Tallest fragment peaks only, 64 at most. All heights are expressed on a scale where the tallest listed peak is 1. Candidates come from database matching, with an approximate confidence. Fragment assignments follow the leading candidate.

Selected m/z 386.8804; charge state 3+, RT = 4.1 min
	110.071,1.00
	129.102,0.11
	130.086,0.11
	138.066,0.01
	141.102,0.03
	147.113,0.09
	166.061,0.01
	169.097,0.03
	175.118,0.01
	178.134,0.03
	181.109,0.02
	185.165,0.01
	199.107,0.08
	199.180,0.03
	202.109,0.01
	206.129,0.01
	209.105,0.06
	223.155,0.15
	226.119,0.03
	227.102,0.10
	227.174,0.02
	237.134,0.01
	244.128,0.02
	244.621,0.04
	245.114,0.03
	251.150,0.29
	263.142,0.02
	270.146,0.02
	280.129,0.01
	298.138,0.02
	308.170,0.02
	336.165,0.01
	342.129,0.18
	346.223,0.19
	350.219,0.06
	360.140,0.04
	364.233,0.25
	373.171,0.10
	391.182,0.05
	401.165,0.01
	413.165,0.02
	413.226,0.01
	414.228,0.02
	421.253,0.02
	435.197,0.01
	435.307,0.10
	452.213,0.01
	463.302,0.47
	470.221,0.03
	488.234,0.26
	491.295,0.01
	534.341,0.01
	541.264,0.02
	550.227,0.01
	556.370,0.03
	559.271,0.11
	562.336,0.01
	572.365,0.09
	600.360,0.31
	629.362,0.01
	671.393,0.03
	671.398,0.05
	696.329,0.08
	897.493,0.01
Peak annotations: 110.07: imm. H | 129.10: y1-H2O | 130.09: y1-NH3 | 141.10: int AP-CO | 147.11: y1 | 169.10: int AP | 199.11: int PE-CO | 199.18: int LL-CO | 223.16: a2 | 227.10: int PE | 227.17: int LL | 237.13: int VH | 244.13: y2-H2O | 244.62: y4^2 | 245.11: y2-NH3 | 251.15: b2 | 280.13: int APE-H2O | 298.14: int APE | 308.17: int VHA | 342.13: int PED | 346.22: b3-H2O | 350.22: int LVH | 364.23: b3 | 373.17: y3-H2O | 391.18: y3 | 413.17: int APED | 421.25: int LVHA | 435.20: int HAPE | 435.31: a4 | 463.30: b4 | 470.22: y4-H2O | 488.23: y4 | 541.26: y5-H2O | 559.27: y5 | 572.37: a5 | 600.36: b5 | 671.40: b6 | 696.33: y6 | 897.49: b8
Leading candidate: HLLVHAPEDK
Match confidence: confident, 99%
PTMs: none
Elemental formula: C52H83N15O15
Explained intensity: 91%
Residues the ladder does not order: H1-L2

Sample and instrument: The peptides result from digestion with trypsin. MS instrument: Orbitrap Fusion Lumos.